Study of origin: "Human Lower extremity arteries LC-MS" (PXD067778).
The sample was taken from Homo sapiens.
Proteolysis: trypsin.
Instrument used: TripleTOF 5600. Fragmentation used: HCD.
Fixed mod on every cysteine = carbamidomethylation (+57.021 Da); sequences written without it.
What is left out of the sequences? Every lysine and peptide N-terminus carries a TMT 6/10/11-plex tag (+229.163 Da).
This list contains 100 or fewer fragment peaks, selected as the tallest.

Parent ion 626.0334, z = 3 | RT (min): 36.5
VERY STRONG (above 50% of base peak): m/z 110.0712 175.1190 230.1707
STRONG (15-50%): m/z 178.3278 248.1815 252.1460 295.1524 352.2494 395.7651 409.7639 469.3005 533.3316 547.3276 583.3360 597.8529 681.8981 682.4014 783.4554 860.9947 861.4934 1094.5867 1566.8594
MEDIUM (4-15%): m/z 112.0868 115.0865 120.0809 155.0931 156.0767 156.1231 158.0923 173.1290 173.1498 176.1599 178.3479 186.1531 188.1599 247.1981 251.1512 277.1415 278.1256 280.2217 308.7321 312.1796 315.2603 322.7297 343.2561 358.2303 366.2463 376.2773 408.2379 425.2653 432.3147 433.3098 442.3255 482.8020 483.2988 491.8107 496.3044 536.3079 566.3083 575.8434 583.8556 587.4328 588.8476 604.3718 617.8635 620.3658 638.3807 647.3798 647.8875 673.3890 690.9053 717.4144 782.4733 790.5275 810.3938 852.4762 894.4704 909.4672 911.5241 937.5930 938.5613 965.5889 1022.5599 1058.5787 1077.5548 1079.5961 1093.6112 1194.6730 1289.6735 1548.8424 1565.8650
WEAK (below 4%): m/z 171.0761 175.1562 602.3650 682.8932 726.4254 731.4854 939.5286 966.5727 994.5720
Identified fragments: {"230.1707": "cleaved tag", "110.0712": "immonium H", "175.1190": "y1", "547.3276": "b6^2+", "682.4014": "y6", "597.8529": "b7^2+", "583.3360": "y5", "295.1524": "y2-NH3", "783.4554": "y7", "681.8981": "b9-H2O^2+", "409.7639": "b4^2+", "588.8476": "b7-H2O^2+", "483.2988": "b5^2+", "690.9053": "b9^2+", "158.0923": "y1-NH3", "366.2463": "b3^2+", "911.5241": "y8", "120.0809": "immonium F", "717.4144": "b10-H2O^2+", "1289.6735": "y12", "312.1796": "y2", "647.8875": "b8^2+ M+1", "638.3807": "b8-H2O^2+", "496.3044": "y4", "894.4704": "y8-NH3", "647.3798": "b8^2+", "965.5889": "b5", "937.5930": "a5", "587.4328": "b1", "620.3658": "p-NH3^3+", "112.0868": "immonium R-NH3", "425.2653": "y3", "1058.5787": "y9", "408.2379": "y3-NH3", "566.3083": "y5-NH3", "322.7297": "b2^2+", "251.1512": "internal-LH", "726.4254": "b10^2+", "731.4854": "b3"}
Assignment: KGSSFQTVSALHR
Match confidence: 99%
Other contenders: nothing close
Modifications: only the fixed ones
Formula: C77[13C]8H140N22[15N]2O23
Monoisotopic mass: 1875.0732 Da
Mass error: +2.7 ppm
Share of listed intensity explained: 52%
Cleavages seen: 12 of 12
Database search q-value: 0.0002
Measured neutral mass: 1875.078 Da